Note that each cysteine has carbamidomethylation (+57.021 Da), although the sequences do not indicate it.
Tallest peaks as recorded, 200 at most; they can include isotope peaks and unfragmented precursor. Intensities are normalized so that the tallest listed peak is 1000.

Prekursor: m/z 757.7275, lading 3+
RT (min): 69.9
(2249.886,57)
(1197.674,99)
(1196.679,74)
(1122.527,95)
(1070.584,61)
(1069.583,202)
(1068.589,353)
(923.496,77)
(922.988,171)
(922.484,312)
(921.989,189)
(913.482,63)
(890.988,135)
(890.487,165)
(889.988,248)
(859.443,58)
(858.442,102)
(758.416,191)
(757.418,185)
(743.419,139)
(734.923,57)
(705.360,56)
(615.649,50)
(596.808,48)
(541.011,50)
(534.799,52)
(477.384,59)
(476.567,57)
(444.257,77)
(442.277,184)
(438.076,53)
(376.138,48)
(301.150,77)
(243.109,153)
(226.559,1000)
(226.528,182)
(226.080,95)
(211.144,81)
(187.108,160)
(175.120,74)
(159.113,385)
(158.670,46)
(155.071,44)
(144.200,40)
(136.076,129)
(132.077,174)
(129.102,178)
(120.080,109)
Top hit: SVNQPMM(ox)TGIKPIDAMVPIGR
Match confidence: weak
Other contenders: SVNQPM(ox)MTGIKPIDAMVPIGR [weak]
These differ only in where the modification sits.
Observed mass: 2270.161 Da
Assigned peaks (top candidate):
159.113: a2
175.120: y1
187.108: b2
301.150: b3
376.138: int(PMM(ox))
442.277: y4
534.799: y10²⁺
743.419: y7
858.442: y8
859.443: y8 iso1
889.988: y17-CH4SO²⁺
890.487: y17-CH4SO²⁺ iso1
890.988: y17-CH4SO²⁺ iso2
913.482: y17-NH3²⁺
921.989: y17²⁺
922.484: y17²⁺ iso1
922.988: y17²⁺ iso2
923.496: y17²⁺ iso3
1068.589: y10
1196.679: y11
1197.674: y11 iso1

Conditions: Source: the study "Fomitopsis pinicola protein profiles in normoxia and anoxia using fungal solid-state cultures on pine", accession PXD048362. Sample origin: Fomitopsis pinicola. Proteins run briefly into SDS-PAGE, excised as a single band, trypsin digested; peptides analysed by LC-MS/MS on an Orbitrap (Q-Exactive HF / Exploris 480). Digested with trypsin. For these measurements the instrument was Orbitrap Exploris 480.